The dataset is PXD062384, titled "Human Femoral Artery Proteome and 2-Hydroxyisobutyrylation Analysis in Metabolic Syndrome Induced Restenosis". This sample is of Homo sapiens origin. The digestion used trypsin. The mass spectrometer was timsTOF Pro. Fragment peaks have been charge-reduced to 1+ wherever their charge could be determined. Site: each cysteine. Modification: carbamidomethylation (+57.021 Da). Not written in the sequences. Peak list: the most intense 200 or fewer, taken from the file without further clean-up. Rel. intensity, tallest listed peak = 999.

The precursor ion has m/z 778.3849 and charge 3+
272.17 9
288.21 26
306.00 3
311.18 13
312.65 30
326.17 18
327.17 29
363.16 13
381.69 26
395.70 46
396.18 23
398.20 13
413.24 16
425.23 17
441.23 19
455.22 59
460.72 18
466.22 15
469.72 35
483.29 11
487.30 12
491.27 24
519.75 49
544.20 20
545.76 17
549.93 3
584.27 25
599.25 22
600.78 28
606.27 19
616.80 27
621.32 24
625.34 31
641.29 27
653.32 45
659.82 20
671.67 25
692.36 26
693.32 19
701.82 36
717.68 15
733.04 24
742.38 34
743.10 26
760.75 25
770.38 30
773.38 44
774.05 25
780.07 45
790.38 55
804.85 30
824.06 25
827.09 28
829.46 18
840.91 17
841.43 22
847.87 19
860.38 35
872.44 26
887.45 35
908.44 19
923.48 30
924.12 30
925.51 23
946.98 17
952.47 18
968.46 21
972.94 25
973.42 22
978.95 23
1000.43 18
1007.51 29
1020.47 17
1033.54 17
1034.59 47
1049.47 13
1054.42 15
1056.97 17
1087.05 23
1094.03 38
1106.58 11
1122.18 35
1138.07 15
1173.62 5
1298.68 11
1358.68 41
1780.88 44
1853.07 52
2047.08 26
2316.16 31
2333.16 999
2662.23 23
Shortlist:
  RFHPDHFTCTFCLRPLTK - 0.90
Modified residues: only the fixed ones; Monoisotopic mass: 2332.1357 Da; Intensity explained: 45%; Taxon: Homo sapiens
Matched peaks: 1034.59 = y8; 840.91 = y13^2; 946.98 = y15^2; 441.23 = b3; 653.32 = b5; 327.17 = b5^2; 790.38 = b6; 395.70 = b6^2; 519.75 = b8^2; 860.38 = b13^2; 1094.03 = b17^2; 460.72 = b7-NH3^2; 1020.47 = b8-H2O; 641.29 = b10-H2O^2; 413.24 = a3; 2333.16 = precursor